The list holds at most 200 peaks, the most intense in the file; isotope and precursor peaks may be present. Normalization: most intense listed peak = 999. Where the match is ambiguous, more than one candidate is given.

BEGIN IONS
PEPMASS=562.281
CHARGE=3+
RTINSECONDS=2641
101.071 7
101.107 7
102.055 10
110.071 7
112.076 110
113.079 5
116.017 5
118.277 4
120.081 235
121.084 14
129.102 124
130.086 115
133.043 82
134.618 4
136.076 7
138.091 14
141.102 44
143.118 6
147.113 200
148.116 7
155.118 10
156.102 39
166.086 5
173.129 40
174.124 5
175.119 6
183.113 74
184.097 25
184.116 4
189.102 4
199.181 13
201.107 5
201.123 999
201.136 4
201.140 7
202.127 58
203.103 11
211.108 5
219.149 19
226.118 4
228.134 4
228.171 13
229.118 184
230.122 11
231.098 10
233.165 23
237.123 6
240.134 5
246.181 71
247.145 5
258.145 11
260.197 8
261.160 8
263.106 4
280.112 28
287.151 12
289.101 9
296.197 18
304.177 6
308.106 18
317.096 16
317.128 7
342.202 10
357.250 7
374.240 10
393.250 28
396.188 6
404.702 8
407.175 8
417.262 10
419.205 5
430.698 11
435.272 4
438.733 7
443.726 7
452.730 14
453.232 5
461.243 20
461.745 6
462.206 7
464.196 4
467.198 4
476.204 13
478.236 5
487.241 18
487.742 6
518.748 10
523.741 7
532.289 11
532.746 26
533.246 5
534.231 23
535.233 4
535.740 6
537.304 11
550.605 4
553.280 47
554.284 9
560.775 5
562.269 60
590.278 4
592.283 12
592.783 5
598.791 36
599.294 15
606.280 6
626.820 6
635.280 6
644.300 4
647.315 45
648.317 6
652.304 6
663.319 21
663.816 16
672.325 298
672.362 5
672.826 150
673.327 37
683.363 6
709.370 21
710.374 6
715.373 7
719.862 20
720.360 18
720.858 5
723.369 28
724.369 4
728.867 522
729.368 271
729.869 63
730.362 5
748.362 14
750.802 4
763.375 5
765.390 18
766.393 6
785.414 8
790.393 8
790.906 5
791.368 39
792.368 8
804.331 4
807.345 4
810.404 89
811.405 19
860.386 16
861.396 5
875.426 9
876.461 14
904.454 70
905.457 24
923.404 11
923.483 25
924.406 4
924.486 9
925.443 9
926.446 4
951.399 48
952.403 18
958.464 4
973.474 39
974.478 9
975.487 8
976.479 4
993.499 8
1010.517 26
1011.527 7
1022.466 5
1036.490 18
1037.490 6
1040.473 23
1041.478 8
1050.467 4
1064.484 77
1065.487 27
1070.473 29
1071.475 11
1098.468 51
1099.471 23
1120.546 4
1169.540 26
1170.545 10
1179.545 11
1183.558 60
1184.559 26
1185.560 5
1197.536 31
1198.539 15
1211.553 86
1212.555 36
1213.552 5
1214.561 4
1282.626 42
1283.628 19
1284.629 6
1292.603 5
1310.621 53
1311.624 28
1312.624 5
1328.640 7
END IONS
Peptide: DLLFRDDTK(+27.99)C(+57.02)FVK 0.85
Share of listed intensity explained: 64% | Bonds covered: 12 of 12 | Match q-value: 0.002 | Organism: Mus musculus | Precursor neutral mass: 1683.821 Da
Interpreted peaks: 101.107 immonium K, 120.081 immonium F, 121.084 immonium F isotope, 129.102 y1-H2O, 130.086 y1-NH3, 133.043 immonium C(cam), 147.113 y1, 148.116 y1 isotope, 201.123 a2, 202.127 a2 isotope, 211.108 b2-H2O, 219.149 internal FV-CO, 228.171 y2-H2O, 229.118 b2, 230.122 b2 isotope, 233.165 internal LF-CO, 240.134 internal TK(+27.99)-H2O, 246.181 y2, 247.145 internal FV, 258.145 internal TK(+27.99), 261.160 internal LF, 280.112 internal C(+57.02)F-CO, 304.177 internal FR, 308.106 internal C(+57.02)F, 317.128 internal K(+27.99)C(+57.02), 342.202 b3, 393.250 y3, 407.175 internal C(+57.02)FV, 417.262 internal LFR, 419.205 internal FRD, 464.196 internal K(+27.99)C(+57.02)F, 532.289 internal LFRD, 534.231 internal FRDD, 535.233 internal FRDD isotope, 553.280 y4, 554.284 y4 isotope, 590.278 y9-NH3++, 598.791 y9++, 599.294 y9++ isotope, 663.319 y10-H2O++, 663.816 y10-H2O++ isotope, 672.325 y10++, 672.826 y10++ isotope, 673.327 y10++ 2nd isotope, 709.370 y5, 710.374 y5 isotope, 719.862 y11-H2O++, 720.360 y11-H2O++ isotope, 720.858 y11-H2O++ 2nd isotope, 728.867 y11++, 729.368 y11++ isotope, 729.869 y11++ 2nd isotope, 785.414 y12++, 875.426 b7, 925.443 y7, 926.446 y7 isotope, 958.464 b8-H2O, 1022.466 y8-H2O, 1040.473 y8, 1041.478 y8 isotope, 1179.545 y9-NH3, 1292.603 b10

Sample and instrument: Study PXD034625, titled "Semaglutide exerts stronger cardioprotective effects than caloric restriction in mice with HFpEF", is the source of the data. Taxonomy: Mus musculus. Experimental condition: material: blood plasma. Protease for the digest: trypsin. How were the ions fragmented? By HCD.